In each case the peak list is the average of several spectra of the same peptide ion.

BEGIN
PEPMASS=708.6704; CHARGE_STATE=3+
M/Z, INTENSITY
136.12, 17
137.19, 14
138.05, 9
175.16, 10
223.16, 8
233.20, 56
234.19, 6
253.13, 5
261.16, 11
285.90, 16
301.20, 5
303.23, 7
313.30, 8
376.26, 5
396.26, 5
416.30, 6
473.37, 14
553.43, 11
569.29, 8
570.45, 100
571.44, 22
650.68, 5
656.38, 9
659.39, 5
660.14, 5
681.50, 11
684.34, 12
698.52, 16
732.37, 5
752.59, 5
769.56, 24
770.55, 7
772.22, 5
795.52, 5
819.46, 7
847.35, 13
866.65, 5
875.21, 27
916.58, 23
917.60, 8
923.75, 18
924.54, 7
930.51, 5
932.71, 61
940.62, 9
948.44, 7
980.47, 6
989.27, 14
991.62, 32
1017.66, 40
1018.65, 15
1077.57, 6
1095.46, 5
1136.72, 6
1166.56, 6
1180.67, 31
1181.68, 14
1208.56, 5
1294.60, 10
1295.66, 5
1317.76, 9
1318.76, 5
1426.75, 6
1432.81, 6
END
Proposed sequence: FLDGMQDHYTFAQPGIQR - firm
Chemical formula: C95H138N26O28S
Monoisotopic mass: 2122.9895 Da
Order not shown by the fragments: G4-Q6
Annotated peaks:
- 175.16: y1
- 303.23: y2
- 416.30: y3
- 473.37: y4
- 570.45: y5
- 285.90: y5++
- 698.52: y6
- 769.56: y7
- 916.58: y8
- 1017.66: y9
- 1180.67: y10
- 1317.76: y11
- 659.39: y11++
- 1432.81: y12
- 875.21: y15++
- 932.71: y16++
- 989.27: y17++
- 261.16: b2
- 376.26: b3
- 1208.56: b10
- 1426.75: b12
- 553.43: y5-NH3
- 681.50: y6-NH3
- 923.75: y16-H2O++
- 233.20: a2
- 136.12: imm. Y
- 571.44: y5 13C
- 770.55: y7 13C
- 917.60: y8 13C
- 1018.65: y9 13C
- 1181.68: y10 13C
- 1318.76: y11 13C

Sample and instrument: The biological material was derived from Zea mays. Peptide fragmentation: HCD. Fragment tolerance: 0.5 m/z.